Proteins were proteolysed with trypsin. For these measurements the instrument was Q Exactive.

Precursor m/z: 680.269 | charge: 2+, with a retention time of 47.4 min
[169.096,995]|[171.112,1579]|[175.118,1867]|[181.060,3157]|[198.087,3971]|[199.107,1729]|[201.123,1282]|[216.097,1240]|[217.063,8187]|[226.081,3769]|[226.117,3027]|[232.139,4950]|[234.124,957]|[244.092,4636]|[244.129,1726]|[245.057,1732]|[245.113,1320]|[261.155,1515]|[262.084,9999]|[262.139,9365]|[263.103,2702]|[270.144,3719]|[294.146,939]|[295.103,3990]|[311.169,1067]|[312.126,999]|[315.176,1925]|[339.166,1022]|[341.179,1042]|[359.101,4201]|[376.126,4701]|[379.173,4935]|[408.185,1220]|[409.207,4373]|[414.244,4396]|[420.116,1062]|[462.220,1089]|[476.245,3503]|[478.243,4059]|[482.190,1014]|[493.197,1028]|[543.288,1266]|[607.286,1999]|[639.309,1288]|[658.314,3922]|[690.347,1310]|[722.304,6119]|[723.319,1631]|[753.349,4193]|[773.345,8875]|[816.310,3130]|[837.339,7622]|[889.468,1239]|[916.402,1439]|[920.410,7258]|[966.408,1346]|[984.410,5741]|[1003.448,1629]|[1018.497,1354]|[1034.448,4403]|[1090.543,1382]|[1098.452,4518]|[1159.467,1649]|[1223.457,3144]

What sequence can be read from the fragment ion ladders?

The 2+ precursor at m/z 680.269 corresponds to a neutral mass of 1358.523 Da.

From the C-terminus, the y series, with water plus one proton (19.018) as its origin:
y1 175.118: +156.100 = R
y2 232.139: +57.021 = G
y3 379.173: +147.034 = M(+15.99)
y4 478.243: +99.070 = V
y5 607.286: +129.043 = E
y6 722.304: +115.018 = D
y7 837.339: +115.035 = D
y8 984.410: +147.071 = F
y9 1098.452: +114.042 = N
From the end of the y ladder to the whole peptide (MH+): 261.08 = a gap, perhaps C(+57.02) + T, or M(+15.99) + N

Stepping through the b ions from the N-terminus, beginning from a proton (1.007):
b2 262.084: +261.077 = a gap, perhaps C(+57.02) + T, or M(+15.99) + N
b3 376.126: +114.042 = N

These singly charged ions give only part of the sequence: [261.077 Da]NFDDEVM(ox)GR.

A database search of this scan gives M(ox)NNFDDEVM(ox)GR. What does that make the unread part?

Gap 261.077 -> M(ox)N (261.078)
Whole peptide: calculated 1358.523 Da, measured 1358.523.

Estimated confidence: almost certain
Peak identities: {"y1+": 175.118, "y2+": 232.139, "y3+": 379.173, "y4+": 478.243, "y5+": 607.286, "y6+": 722.304, "y7+": 837.339, "y8+": 984.410, "y9+": 1098.452, "b2+": 262.084, "b3+": 376.126, "y3-CH4SO+": 315.176, "y4-CH4SO+": 414.244, "y5-CH4SO+": 543.288, "y6-CH4SO+": 658.314, "y7-CH4SO+": 773.345, "y8-CH4SO+": 920.410, "y8-H2O+": 966.408, "y9-CH4SO+": 1034.448, "b2-CH4SO+": 198.087, "b2-NH3+": 245.057, "b3-NH3+": 359.101}